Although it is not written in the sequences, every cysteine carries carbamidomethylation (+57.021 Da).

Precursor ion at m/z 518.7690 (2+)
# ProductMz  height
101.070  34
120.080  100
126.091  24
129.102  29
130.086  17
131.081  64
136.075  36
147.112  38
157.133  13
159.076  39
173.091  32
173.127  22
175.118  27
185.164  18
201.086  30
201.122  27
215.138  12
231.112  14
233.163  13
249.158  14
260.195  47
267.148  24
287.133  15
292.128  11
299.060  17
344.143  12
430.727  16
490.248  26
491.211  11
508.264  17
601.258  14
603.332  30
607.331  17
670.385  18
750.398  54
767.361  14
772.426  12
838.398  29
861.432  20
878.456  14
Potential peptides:
1. SAQFLDDIK	high, 99%
Calculated mass: 1035.5237 Da
Precursor error: -0.2 ppm
Intensity explained: 55%
Cleavages seen: 6 of 8
Precursor neutral mass: 1035.523 Da
Explained peaks: 101.070 -> Q immonium, 120.080 -> F immonium, 129.102 -> y(1)-H2O, 130.086 -> y(1)-NH3, 131.081 -> a(2), 147.112 -> y(1), 159.076 -> b(2), 260.195 -> y(2), 287.133 -> b(3), 344.143 -> internal-LDD, 430.727 -> y(7)-H2O 2+, 490.248 -> y(4), 491.211 -> internal-FLDD, 603.332 -> y(5), 750.398 -> y(6), 861.432 -> y(7)-NH3, 878.456 -> y(7)
Further peaks fit a co-eluting peptide: AEACVFWR (2+), giving 175.118 -> y(1), 201.086 -> b(2), 508.264 -> y(3), 607.331 -> y(4), 767.361 -> y(5), 838.398 -> y(6)

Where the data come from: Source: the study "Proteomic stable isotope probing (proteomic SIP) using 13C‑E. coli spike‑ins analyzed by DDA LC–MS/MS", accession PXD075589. Sample conditions: organism: mouse gut microbiome with Escherichia coli spike-in; material: feces peptides spiked with E. coli peptides; treatment: 13C-labeled E. coli peptide spike-in; dose: 50 atom% 13C. Proteins were subjected to digestion with trypsin. Setup: Orbitrap Fusion, HCD.